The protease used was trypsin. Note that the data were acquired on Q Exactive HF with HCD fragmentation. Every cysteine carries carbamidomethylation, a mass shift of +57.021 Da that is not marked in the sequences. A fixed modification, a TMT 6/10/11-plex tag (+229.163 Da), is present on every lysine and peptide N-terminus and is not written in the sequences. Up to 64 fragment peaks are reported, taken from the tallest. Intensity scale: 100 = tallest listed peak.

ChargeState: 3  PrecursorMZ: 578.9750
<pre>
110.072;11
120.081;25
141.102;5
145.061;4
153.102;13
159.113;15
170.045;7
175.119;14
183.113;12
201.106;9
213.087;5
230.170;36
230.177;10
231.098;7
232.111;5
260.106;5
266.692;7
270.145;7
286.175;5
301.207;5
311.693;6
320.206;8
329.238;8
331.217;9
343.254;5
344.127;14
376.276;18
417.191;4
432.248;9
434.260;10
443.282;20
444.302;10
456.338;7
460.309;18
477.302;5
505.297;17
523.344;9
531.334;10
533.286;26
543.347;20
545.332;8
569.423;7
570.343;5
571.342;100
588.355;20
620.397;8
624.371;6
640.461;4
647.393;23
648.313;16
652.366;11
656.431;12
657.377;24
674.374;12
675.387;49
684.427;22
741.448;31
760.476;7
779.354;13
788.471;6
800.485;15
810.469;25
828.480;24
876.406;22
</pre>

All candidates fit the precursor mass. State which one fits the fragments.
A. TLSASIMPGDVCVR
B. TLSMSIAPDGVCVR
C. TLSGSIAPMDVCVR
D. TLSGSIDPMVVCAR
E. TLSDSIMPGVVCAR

Best fit: C

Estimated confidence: 99%
Fragment assignments:
175.119: y(1) +R
533.286: y(4) +VCV
648.313: y(5) +D
779.354: y(6) +M
876.406: y(7) +P
331.217: b(1) +T
444.302: b(2) +L
531.334: b(3) +S
588.355: b(4) +G
675.387: b(5) +S
788.471: b(6) +I
417.191: y(3)-NH3
570.343: b(4)-H2O
657.377: b(5)-H2O
647.393: a(5)
760.476: a(6)
344.127: internal PMD
230.170: tag ion